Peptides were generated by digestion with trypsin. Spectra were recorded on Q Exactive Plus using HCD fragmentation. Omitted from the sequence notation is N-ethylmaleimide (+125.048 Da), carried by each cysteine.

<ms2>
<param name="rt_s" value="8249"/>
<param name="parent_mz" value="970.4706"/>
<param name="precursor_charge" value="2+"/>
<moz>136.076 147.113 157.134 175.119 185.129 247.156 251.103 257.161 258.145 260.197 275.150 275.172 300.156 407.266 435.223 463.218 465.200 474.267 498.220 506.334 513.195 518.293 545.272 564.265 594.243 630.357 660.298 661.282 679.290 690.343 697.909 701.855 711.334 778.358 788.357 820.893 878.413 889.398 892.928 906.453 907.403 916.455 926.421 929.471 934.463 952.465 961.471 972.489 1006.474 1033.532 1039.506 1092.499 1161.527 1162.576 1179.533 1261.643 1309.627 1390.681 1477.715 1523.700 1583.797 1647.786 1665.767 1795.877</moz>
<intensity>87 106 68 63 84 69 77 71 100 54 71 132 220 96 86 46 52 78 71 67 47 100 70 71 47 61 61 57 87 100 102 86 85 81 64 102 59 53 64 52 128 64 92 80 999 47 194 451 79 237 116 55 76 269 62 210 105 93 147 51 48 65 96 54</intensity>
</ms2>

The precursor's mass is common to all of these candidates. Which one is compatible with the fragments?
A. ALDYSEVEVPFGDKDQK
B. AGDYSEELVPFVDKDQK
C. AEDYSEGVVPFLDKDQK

Option A: ALDYSEVEVPFGDKDQK.

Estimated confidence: 99%
Ion assignments:
m/z 934.463: y8
m/z 1162.576: y10
m/z 1033.532: y9
m/z 300.156: b3
m/z 1261.643: y11
m/z 961.471: p-H2O^2
m/z 1477.715: y13
m/z 275.172: y2
m/z 907.403: b8
m/z 147.113: y1
m/z 820.893: y14^2
m/z 690.343: y6
m/z 258.145: y2-NH3
m/z 518.293: y4
m/z 1665.767: b15
m/z 1390.681: y12
m/z 136.076: immonium Y
m/z 679.290: b6
m/z 435.223: a4
m/z 185.129: b2
m/z 778.358: b7
m/z 1006.474: b9
m/z 251.103: int(YS)
m/z 257.161: y2-H2O
m/z 545.272: int(PFGDK)
m/z 157.134: a2
m/z 916.455: y8-H2O
m/z 660.298: int(PFGDKD)
m/z 878.413: y15^2
m/z 661.282: b6-H2O
m/z 889.398: b8-H2O
m/z 463.218: b4